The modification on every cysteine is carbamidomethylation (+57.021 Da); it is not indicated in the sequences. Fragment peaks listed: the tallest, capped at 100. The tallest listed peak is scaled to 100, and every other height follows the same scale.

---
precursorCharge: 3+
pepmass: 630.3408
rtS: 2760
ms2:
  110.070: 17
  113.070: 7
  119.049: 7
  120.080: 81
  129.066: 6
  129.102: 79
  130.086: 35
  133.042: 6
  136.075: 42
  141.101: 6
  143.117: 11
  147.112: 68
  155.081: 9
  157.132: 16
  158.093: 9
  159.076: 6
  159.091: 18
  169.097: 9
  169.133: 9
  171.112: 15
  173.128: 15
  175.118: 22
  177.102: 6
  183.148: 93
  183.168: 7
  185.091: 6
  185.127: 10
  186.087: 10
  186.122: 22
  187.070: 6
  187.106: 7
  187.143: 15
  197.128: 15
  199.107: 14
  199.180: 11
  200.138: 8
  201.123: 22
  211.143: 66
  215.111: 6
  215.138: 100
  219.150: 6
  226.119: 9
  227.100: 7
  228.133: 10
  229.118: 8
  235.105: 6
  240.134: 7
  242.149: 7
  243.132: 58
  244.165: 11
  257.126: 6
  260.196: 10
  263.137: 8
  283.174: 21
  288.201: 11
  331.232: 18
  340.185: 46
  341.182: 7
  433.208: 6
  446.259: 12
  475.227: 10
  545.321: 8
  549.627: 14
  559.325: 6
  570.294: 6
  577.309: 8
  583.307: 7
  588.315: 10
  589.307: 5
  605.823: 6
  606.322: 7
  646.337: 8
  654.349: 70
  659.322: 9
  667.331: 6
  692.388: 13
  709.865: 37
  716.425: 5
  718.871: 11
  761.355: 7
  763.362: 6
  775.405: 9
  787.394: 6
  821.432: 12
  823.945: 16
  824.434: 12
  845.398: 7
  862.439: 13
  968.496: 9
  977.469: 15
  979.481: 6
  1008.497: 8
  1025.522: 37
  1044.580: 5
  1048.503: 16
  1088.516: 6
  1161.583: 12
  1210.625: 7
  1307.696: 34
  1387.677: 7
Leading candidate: LEPLEPGKGFEFVDAIK
Confidence: 99%
Lower-ranked matches: -
Calculated mass: 1887.9982 Da
Share of listed intensity explained: 65%
Bond coverage: 15 of 16
Observed mass: 1888.001 Da
Order taken from the database: L1-E2
Peaks accounted for:
120.080 → immonium F
129.102 → y1-H2O
130.086 → y1-NH3
147.112 → y1
155.081 → internal-PG
157.132 → internal-AI-CO
159.076 → internal-DA-CO
183.148 → internal-PL-CO
185.127 → internal-AI
186.122 → internal-GK
187.070 → internal-DA
199.107 → internal-EP-CO
211.143 → internal-PL
215.138 → a2
227.100 → internal-EP
243.132 → b2
260.196 → y2
283.174 → internal-PGK
331.232 → y3
340.185 → b3
433.208 → internal-FVDA
446.259 → y4
545.321 → y5
549.627 → y15^3+
577.309 → y10^2+
605.823 → y11^2+
606.322 → y11^2+ iso1
654.349 → y12^2+
692.388 → y6
709.865 → y13-H2O^2+
718.871 → y13^2+
775.405 → y14^2+
821.432 → y7
823.945 → y15^2+
968.496 → y8
1008.497 → y9-NH3
1025.522 → y9
1210.625 → y11
1307.696 → y12

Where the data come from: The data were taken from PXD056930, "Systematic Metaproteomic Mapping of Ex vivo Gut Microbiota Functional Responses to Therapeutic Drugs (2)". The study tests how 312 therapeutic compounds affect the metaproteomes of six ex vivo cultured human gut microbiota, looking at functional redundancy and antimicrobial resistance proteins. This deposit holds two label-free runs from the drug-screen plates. Sample conditions: organism: human gut metagenome; material: feces (ex vivo cultured gut microbiota). The protease used was trypsin. Instrument = Orbitrap Exploris 480; fragmentation = HCD.